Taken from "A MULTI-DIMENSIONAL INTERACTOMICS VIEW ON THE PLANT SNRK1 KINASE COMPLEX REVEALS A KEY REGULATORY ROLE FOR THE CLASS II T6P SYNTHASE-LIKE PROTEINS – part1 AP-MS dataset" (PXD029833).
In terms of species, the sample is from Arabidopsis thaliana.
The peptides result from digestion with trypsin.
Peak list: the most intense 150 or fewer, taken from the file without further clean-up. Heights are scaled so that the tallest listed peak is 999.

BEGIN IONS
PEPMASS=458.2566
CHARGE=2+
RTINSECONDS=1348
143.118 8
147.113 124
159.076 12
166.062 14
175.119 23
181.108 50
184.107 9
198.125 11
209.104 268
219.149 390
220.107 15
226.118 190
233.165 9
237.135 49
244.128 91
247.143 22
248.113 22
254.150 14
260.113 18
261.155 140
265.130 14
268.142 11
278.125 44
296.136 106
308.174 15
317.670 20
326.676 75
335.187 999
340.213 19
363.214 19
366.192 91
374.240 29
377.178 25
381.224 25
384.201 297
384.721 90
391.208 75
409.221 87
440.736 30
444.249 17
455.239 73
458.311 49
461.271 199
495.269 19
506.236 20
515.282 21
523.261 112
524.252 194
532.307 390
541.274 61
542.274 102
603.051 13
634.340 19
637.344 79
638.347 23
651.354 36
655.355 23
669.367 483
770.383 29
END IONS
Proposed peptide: FVHASLNK
Assignment confidence: almost certain, 99%
Modified residues: none
Chemical formula: C42H66N12O11
Precursor error: +1.4 ppm
Intensity explained: 80%
Bond coverage: 7 of 7
Order not shown by the fragments: none
What each peak is: y1 = 147.113, int. AS = 159.076, int. HA-28 = 181.108, int. HA = 209.104, a2 = 219.149, int. VH = 237.135, y2-17 = 244.128, b2 = 247.143, y2 = 261.155, int. HAS-18 = 278.125, int. HAS = 296.136, int. VHA = 308.174, y6-17^2+ = 326.676, y6^2+ = 335.187, b3-18 = 366.192, y3 = 374.240, b3 = 384.201, y7^2+ = 384.721, int. HASL = 409.221, y4-17 = 444.249, b4 = 455.239, y4 = 461.271, y5-17 = 515.282, y5 = 532.307, b5 = 542.274, b6-18 = 637.344, b6-18 M+1 = 638.347, y6-18 = 651.354, b6 = 655.355, y6 = 669.367